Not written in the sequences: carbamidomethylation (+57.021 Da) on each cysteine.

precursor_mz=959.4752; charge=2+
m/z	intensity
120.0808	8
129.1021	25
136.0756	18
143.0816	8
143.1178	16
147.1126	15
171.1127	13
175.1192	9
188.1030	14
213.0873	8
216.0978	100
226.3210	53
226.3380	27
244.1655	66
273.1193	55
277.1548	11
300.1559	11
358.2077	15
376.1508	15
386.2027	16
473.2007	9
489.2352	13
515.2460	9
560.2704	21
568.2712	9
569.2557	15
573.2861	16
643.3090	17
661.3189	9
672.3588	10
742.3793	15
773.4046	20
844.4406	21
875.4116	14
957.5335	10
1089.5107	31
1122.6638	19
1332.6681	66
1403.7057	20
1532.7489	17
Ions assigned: 147.1126 = y1 +K; 244.1655 = y2 +P; 573.2861 = y5 +DVD; 672.3588 = y6 +V; 773.4046 = y7 +T; 844.4406 = y8 +A; 957.5335 = y9 +L; 1332.6681 = y12 +PDY; 1403.7057 = y13 +A; 1532.7489 = y14 +E; 216.0978 = b2 +NT; 273.1193 = b3 +G; 386.2027 = b4 +I; 515.2460 = b5 +E; 129.1021 = y1-H2O; 568.2712 = b6-H2O; 569.2557 = b6-NH3; 188.1030 = a2; 358.2077 = a4; 143.1178 = int. GI-CO; 171.1127 = int. GI; 213.0873 = int. PD; 277.1548 = int. YL; 300.1559 = int. GIE; 376.1508 = int. PDY; 489.2352 = int. PDYL; 560.2704 = int. PDYLA; 661.3189 = int. PDYLAT; 136.0756 = immonium Y
First choice: NTGIEAPDYLATVDVDPK 0.99
PTMs: none
Precursor error: -0.5 ppm
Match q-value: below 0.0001
Source protein: Methanethiol oxidase (Selenbp1, Q8VIF7)
Location: 35-52
Neutral mass: 1916.936 Da

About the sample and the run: In terms of species, the sample is from Rattus norvegicus. Visual cortex homogenized in 8 M urea, reduced, alkylated, trypsin digested, C18 cleanup; nanoLC on PepMap Neo C18 with Orbitrap Exploris 480, positive mode, DDA (90 min gradient) and DIA (60 min, variable 8 m/z windows). The sample: strain: Brown Norway; material: visual cortex. Proteolytic enzyme: trypsin. Run on Orbitrap Exploris 480.